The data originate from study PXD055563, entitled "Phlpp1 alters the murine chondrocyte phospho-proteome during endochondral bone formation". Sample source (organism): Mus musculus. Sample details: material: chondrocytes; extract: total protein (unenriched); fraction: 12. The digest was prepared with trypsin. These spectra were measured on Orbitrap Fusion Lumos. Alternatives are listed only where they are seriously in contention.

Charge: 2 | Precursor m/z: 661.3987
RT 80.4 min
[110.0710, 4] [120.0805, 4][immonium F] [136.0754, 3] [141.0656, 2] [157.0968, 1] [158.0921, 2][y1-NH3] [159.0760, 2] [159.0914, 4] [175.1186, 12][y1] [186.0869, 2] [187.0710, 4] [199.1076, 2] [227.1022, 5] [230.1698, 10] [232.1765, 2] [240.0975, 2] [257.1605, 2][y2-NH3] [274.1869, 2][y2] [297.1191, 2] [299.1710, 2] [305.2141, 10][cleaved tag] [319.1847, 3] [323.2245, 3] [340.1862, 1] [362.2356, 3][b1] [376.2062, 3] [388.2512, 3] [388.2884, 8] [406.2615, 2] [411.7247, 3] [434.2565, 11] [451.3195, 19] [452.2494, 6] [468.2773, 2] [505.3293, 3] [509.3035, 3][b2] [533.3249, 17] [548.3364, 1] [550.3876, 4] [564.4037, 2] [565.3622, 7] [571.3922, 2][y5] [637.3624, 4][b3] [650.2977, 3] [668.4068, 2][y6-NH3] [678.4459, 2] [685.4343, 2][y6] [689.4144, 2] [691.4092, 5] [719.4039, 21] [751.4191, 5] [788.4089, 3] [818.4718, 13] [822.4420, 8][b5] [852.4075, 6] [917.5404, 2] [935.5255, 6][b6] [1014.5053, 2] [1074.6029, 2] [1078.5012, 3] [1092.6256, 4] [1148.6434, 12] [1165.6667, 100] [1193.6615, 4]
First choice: (tmtpro)-GFQNALIVR (more likely than not) or (tmtpro)-GFQNAILVR (less likely)
Leucine and isoleucine cannot be told apart here.
Neutral mass: 1320.783 Da